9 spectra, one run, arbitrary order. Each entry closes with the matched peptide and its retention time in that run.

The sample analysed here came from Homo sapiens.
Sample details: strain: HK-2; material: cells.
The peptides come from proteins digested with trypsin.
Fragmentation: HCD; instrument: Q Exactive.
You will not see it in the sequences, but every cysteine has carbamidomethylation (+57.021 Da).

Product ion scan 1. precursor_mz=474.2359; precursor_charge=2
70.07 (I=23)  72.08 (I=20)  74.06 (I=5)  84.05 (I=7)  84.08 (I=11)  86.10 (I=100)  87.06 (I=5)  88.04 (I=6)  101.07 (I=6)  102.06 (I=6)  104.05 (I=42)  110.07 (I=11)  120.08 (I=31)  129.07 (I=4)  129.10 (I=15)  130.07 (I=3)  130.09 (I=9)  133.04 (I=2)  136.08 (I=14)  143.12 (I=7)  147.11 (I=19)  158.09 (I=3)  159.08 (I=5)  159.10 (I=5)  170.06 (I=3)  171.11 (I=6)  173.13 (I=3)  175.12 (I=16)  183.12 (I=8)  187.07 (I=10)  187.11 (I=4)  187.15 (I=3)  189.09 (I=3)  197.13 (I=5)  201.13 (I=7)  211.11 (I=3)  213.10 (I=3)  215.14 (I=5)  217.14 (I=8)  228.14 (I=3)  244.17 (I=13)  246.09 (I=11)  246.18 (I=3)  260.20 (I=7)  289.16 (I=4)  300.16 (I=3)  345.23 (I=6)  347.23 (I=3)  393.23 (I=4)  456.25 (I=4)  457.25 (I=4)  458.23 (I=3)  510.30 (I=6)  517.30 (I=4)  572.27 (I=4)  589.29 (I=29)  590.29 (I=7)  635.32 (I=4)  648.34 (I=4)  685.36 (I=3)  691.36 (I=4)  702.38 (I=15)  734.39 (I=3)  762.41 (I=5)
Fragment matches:
86.10,L/I immonium
87.06,a2
104.05,M immonium
158.09,y1-NH3
159.10,W immonium
175.12,y1
246.09,b3
289.16,y2
572.27,y4-NH3
589.29,y4
702.38,y5
Top candidate: GGMINWNR 0.95
Eluted at 25.7 min

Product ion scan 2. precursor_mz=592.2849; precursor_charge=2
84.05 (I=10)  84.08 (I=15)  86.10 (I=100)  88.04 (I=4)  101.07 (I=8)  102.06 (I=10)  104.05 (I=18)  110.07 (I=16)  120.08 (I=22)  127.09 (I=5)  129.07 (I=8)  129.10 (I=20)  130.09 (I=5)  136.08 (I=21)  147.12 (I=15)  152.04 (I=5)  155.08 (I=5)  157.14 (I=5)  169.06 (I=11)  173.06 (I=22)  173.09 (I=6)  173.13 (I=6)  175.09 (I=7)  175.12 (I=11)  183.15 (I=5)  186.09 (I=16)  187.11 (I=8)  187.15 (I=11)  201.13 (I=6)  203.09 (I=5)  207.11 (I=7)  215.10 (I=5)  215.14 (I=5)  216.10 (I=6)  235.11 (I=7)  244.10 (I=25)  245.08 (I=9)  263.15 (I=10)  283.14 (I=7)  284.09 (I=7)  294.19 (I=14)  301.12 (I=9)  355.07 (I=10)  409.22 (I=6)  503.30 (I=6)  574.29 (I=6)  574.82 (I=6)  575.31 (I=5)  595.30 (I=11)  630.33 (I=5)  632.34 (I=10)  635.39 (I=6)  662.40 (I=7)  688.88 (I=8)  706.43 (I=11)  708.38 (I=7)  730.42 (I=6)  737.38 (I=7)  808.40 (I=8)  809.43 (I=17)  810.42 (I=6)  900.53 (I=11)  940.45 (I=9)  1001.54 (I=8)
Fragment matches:
84.08,K-NH3 immonium
86.10,L/I immonium
88.04,a1
101.07,int GA-CO
104.05,M immonium
120.08,F immonium
129.07,int GA
129.10,y1-H2O
130.09,y1-NH3
147.12,y1
173.06,b2
175.09,int AM-CO
187.15,int TI-CO
203.09,int AM
215.14,int TI
216.10,a3
244.10,b3
294.19,y2
409.22,y3
595.30,y4
708.38,y5
809.43,y6
Top candidate: DGAMTIWDFK 0.99
Eluted at 86.5 min

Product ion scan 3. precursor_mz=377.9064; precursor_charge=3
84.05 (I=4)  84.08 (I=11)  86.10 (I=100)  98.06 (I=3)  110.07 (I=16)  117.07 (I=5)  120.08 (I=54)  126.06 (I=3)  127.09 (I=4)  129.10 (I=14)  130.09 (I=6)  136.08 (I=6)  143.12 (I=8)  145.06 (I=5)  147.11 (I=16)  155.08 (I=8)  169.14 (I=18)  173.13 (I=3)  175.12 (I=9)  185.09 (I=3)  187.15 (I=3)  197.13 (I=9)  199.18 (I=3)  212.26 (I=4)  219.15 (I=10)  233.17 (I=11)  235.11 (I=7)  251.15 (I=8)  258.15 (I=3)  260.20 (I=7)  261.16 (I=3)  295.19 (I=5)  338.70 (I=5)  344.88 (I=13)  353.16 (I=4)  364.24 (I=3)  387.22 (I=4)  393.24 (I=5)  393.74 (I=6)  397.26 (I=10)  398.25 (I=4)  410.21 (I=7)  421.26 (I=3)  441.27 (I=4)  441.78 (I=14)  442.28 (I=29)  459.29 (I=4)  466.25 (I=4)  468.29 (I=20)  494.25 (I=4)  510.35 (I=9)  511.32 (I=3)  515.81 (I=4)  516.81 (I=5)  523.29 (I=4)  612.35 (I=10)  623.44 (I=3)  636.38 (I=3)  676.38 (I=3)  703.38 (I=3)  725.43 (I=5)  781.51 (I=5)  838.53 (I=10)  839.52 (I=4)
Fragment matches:
84.08,K-NH3 immonium
86.10,L/I immonium
110.07,H immonium
129.10,y1-H2O
130.09,y1-NH3
147.11,y1
169.14,a2
197.13,b2
260.20,y2
344.88,y10^3
364.24,int IIH
397.26,y3
410.21,int PPGSA
459.29,y9-H2O^2
468.29,y9^2
510.35,y4
523.29,int PPGSAI
781.51,y7
Top candidate: VPPGSAIIHIK 0.99
Eluted at 27.0 min

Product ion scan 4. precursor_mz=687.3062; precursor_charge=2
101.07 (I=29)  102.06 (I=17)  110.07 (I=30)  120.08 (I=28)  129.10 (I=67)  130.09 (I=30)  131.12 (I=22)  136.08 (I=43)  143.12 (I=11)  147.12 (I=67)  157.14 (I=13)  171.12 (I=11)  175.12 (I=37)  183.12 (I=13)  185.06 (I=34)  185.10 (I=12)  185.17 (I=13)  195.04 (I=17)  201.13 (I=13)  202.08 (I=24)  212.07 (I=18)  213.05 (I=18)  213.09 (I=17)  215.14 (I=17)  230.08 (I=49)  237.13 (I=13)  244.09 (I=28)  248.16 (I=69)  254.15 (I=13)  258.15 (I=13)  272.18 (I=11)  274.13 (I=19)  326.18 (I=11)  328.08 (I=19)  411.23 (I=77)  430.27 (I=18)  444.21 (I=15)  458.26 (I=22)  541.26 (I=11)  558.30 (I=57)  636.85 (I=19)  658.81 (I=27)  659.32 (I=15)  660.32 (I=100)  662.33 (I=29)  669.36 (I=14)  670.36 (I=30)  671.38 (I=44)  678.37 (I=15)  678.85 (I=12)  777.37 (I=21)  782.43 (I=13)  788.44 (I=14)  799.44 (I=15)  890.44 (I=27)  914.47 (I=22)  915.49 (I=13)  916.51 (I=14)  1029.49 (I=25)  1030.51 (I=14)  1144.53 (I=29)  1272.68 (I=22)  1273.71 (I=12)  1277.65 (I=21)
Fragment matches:
101.07,Q immonium
120.08,F immonium
129.10,y1-H2O
130.09,y1-NH3
136.08,Y immonium
147.12,y1
202.08,a2
212.07,b2-H2O
213.05,b2-NH3
230.08,b2
248.16,y2
328.08,b3-NH3
411.23,y3
541.26,y4-NH3
558.30,y4
671.38,y5
782.43,y6-NH3
799.44,y6
914.47,y7
1029.49,y8
1144.53,y9
Top candidate: DNDDDQLFYTK 0.99
Eluted at 30.2 min

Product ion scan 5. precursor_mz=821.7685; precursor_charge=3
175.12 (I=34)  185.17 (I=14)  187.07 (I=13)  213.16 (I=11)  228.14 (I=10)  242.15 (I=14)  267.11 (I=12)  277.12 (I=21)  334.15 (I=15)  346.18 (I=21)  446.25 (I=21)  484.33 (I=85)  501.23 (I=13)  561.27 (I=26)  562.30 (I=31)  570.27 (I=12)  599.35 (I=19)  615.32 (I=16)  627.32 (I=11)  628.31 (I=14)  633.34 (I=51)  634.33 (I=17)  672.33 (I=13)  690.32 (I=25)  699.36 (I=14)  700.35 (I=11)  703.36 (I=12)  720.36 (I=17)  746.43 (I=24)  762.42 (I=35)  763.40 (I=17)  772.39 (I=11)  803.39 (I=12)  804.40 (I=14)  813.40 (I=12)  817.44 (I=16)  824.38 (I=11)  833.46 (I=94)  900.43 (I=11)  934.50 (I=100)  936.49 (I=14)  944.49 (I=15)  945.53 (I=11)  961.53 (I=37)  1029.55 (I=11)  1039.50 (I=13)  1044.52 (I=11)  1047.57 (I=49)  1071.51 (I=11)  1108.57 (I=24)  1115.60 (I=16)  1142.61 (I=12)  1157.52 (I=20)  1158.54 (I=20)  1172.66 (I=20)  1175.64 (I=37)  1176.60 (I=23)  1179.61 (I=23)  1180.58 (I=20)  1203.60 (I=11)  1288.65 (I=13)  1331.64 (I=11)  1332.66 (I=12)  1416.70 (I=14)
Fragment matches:
175.12,y1
267.11,b2
501.23,b9^2
562.30,y5
615.32,y6-H2O
628.31,b5
633.34,y6
746.43,y7
833.46,y8
900.43,b8
934.50,y9
1047.57,y10
1157.52,b11-H2O
1175.64,y11
1288.65,b12
1416.70,b13
Top candidate: EHTIFASNTSSLQITSIANATTR 0.99
Eluted at 73.3 min

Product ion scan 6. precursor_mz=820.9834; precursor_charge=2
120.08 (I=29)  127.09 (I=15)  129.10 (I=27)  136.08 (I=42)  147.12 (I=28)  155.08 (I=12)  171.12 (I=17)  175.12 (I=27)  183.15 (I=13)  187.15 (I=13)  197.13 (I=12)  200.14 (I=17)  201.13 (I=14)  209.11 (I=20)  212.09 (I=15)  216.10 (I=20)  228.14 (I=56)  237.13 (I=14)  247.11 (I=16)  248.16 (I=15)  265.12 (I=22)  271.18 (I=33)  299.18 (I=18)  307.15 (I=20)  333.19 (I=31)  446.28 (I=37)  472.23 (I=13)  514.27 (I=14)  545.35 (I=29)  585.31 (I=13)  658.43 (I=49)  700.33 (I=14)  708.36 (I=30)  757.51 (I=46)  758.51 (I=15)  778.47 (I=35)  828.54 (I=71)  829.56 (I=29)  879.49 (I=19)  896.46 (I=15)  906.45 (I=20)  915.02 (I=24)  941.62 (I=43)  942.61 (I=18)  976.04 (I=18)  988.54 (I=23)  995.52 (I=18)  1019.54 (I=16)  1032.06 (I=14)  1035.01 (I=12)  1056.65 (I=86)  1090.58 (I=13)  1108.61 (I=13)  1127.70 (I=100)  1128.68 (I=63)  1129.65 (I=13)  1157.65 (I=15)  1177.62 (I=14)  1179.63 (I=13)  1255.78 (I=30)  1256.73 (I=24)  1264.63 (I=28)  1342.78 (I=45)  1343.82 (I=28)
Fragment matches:
171.12,b2
175.12,y1
200.14,a3
216.10,int GAS
228.14,b3
299.18,b4
333.19,y3
446.28,y4
514.27,b6
545.35,y5
585.31,b7
658.43,y6
700.33,b8
757.51,y7
828.54,y8
941.62,y9
1056.65,y10
1127.70,y11
1342.78,y13
Top candidate: IGGASQADLAVLVISAR 0.99
Eluted at 101.6 min

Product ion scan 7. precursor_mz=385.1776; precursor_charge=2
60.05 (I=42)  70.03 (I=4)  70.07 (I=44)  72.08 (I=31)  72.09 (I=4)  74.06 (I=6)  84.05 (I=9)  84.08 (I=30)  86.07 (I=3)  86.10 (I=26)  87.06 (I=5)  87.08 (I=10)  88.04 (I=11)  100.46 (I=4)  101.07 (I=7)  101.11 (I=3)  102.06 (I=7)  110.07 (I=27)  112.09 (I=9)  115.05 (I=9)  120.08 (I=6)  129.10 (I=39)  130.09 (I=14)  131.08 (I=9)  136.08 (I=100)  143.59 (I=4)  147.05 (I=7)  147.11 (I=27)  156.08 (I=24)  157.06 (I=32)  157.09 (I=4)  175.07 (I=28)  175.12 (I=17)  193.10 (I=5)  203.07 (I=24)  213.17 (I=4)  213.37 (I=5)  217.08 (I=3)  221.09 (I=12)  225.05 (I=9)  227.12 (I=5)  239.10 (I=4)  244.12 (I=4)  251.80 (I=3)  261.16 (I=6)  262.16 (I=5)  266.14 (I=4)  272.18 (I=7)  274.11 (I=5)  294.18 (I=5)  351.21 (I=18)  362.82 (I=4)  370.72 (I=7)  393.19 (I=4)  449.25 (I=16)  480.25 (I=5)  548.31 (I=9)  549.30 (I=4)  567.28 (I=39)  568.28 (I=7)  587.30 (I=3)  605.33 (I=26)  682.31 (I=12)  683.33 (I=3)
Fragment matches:
60.05,a1
84.05,E-H2O immonium
84.08,K-NH3 immonium
88.04,D immonium
101.11,K immonium
102.06,E immonium
120.08,F immonium
129.10,y1-H2O
130.09,y1-NH3
147.11,y1
175.07,a2
203.07,b2
294.18,y2
351.21,y3
480.25,y4
567.28,y5
682.31,y6
Top candidate: SDSEGFK 0.99
Eluted at 13.7 min

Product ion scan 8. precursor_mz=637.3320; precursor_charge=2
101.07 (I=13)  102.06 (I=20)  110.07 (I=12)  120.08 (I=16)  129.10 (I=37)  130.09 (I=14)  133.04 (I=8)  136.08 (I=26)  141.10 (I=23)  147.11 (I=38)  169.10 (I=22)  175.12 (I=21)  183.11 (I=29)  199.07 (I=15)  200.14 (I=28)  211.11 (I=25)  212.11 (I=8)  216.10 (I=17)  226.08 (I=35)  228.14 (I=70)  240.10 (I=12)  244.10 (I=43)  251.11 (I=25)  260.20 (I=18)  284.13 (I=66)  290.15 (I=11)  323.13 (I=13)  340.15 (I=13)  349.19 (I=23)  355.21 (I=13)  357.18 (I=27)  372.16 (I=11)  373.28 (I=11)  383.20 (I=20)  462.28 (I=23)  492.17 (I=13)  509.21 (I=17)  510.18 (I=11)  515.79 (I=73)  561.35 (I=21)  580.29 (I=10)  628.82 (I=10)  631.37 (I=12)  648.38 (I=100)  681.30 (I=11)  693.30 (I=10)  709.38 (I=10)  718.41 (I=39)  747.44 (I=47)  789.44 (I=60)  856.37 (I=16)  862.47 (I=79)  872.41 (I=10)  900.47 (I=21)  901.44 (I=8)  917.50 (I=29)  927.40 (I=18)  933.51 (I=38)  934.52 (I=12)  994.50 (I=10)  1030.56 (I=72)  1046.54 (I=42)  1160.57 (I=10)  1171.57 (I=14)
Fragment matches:
102.06,a1
141.10,int PA-CO
169.10,int PA
175.12,y1
212.11,int NP
216.10,a2
226.08,b2-H2O
244.10,b2
284.13,int PAD
349.19,y3
462.28,y4
509.21,b5-H2O
510.18,b5-NH3
515.79,y10^2
561.35,y5
628.82,precursor-NH3^2
648.38,y6
747.44,y7
862.47,y8
933.51,y9
994.50,b10-H2O
1030.56,y10
Top candidate: ENPADVSVISSR 0.99
Eluted at 24.1 min

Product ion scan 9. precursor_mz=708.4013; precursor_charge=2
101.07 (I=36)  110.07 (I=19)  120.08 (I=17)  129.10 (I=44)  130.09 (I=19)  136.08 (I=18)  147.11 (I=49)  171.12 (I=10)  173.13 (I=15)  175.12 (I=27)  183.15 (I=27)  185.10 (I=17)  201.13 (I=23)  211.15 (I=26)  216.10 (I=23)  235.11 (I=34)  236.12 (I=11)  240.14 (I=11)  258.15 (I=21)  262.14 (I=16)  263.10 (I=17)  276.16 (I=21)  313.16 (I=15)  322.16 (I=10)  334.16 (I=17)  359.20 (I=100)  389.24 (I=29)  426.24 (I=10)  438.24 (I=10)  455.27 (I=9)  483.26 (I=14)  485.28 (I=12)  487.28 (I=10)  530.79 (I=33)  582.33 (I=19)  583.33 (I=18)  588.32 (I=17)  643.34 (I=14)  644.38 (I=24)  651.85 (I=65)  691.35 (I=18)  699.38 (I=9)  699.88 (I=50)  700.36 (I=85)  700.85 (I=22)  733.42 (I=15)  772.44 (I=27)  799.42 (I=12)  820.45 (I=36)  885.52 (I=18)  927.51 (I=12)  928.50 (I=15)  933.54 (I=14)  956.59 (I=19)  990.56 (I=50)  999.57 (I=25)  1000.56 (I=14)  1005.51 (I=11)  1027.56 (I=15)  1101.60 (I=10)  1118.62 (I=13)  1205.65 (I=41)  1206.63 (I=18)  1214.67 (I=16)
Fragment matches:
101.07,Q immonium
129.10,y1-H2O
130.09,y1-NH3
147.11,y1
183.15,a2
211.15,b2
258.15,y2-H2O
276.16,y2
389.24,y3
426.24,b4
455.27,a5
483.26,b5
487.28,y10-NH3^2
643.34,y13-NH3^2
651.85,y13^2
699.88,precursor-NH3^2
733.42,y7
820.45,y8
928.50,b10
933.54,y9
990.56,y10
1027.56,b11
1101.60,y11-NH3
1118.62,y11
1205.65,y12
Top candidate: LPSQGLSSSAVLEK 0.99
Eluted at 30.3 min